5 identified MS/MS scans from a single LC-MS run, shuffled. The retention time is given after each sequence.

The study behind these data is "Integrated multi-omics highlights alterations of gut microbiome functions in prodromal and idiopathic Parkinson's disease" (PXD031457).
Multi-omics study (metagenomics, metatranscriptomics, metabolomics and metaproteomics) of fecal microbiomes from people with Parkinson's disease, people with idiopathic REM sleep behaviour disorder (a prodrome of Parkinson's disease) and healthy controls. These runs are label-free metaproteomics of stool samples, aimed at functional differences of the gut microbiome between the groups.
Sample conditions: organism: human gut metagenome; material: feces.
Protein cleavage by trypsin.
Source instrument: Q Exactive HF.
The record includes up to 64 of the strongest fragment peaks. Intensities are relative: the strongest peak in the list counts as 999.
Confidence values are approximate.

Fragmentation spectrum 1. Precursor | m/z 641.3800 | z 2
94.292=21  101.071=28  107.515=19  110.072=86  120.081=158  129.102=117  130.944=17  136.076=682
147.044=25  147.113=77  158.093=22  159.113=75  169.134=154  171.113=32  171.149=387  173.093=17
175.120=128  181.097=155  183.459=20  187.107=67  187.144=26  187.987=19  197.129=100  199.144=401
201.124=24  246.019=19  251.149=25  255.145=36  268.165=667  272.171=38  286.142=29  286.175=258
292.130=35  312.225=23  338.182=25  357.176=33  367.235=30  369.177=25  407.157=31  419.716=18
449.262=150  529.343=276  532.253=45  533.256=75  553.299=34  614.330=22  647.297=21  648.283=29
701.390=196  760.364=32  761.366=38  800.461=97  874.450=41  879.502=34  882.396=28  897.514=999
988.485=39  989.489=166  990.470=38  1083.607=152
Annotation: 175.120 is y1; 529.343 is y5; 701.390 is y7; 800.461 is y8; 897.514 is y9; 449.262 is y9^2+; 1083.607 is y11; 199.144 is b2; 286.175 is b3; 158.093 is y1-NH3; 879.502 is y9-H2O; 268.165 is b3-H2O; 367.235 is b4-H2O; 171.149 is a2; 159.113 is internal VS-CO; 169.134 is internal VP-CO; 171.113 is internal LG; 187.107 is internal VS; 197.129 is internal VP; 357.176 is internal GDAL; 369.177 is internal PVGD; 553.299 is internal PVGDAL
Candidate: VVSVPVGDALLGR - 99%
RT: 82.8 min

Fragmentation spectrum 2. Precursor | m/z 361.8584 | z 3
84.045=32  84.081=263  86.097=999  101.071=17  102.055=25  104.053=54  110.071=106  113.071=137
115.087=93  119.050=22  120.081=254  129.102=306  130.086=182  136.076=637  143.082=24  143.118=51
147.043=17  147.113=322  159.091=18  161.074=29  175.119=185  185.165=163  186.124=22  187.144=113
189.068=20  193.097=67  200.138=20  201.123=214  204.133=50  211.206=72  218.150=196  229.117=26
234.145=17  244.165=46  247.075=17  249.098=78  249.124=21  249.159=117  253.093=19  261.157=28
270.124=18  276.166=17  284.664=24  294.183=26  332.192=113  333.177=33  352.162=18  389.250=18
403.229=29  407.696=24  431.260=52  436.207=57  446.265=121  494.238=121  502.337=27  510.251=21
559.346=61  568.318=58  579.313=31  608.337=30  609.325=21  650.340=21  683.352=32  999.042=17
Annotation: 147.113 is y1; 204.133 is y2; 261.157 is y3; 332.192 is y4; 431.260 is y5; 568.318 is y6; 284.664 is y6^2+; 683.352 is y7; 407.696 is y8^2+; 436.207 is y9^2+; 129.102 is y1-H2O; 130.086 is y1-NH3; 186.124 is y2-H2O; 185.165 is a2; 352.162 is internal DHV; 84.081 is immonium K-NH3; 86.097 is immonium L/I; 104.053 is immonium M; 110.071 is immonium H
Candidate: VLGMDHVAGGK - 99%
RT: 40.7 min

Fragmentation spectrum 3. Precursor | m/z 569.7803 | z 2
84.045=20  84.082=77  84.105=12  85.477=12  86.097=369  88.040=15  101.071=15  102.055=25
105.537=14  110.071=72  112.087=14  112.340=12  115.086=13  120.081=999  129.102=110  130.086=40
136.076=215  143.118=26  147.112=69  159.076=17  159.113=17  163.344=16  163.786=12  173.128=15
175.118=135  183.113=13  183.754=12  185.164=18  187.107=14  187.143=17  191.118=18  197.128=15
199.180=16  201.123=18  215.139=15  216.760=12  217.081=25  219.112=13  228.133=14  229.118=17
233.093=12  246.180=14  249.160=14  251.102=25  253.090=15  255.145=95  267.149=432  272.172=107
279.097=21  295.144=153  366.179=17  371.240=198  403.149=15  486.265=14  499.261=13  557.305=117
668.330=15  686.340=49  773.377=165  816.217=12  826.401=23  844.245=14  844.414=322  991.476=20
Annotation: 175.118 is y1; 272.172 is y2; 371.240 is y3; 486.265 is y4; 557.305 is y5; 686.340 is y6; 773.377 is y7; 844.414 is y8; 991.476 is y9; 295.144 is b2; 366.179 is b3; 255.145 is y2-NH3; 668.330 is y6-H2O; 826.401 is y8-H2O; 267.149 is a2; 159.076 is internal AS; 191.118 is internal FA-CO; 197.128 is internal VP; 217.081 is internal SE; 219.112 is internal FA; 84.045 is immonium E-H2O; 88.040 is immonium D; 102.055 is immonium E; 112.087 is immonium R-NH3; 120.081 is immonium F
Candidate: FFASEADVPR - 99%
RT: 62.4 min

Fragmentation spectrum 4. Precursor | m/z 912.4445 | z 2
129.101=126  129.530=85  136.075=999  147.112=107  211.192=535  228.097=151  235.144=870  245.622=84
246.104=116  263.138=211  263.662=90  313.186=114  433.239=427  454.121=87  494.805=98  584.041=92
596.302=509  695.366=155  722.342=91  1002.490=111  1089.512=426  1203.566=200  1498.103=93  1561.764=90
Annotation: 147.112 is y1; 433.239 is y4; 596.302 is y5; 695.366 is y6; 1002.490 is y9; 1089.512 is y10; 1203.566 is y11; 1561.764 is y15; 263.138 is b2; 129.101 is y1-H2O; 235.144 is a2; 136.075 is immonium Y
Candidate: VYSGTLNSGSYVYNATK - 99%
RT: 65.1 min

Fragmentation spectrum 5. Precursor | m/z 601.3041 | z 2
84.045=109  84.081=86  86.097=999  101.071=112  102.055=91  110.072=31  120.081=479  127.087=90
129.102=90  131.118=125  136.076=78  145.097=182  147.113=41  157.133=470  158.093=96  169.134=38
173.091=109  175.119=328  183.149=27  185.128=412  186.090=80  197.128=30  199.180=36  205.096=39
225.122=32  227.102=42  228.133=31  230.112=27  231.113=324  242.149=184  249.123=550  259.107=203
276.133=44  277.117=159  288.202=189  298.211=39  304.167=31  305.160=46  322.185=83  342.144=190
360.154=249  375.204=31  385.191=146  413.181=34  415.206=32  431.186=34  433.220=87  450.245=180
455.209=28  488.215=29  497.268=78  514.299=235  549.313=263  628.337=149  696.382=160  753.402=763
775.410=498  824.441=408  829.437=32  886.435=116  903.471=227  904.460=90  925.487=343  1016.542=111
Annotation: 175.119 is y1; 322.185 is y2; 450.245 is y3; 549.313 is y4; 696.382 is y5; 753.402 is y6; 824.441 is y7; 925.487 is y8; 277.117 is b2; 158.093 is y1-NH3; 305.160 is y2-NH3; 433.220 is y3-NH3; 259.107 is b2-H2O; 360.154 is b3-H2O; 488.215 is b5-H2O; 102.055 is a1; 249.123 is a2; 145.097 is internal TA-CO; 173.091 is internal TA; 205.096 is internal GF; 228.133 is internal VQ; 230.112 is internal TAG; 276.133 is internal QF; 304.167 is internal GFV; 375.204 is internal FVQ; 84.045 is immonium E-H2O; 101.071 is immonium Q; 120.081 is immonium F
Candidate: EFTAGFVQFR - 99%
RT: 88.0 min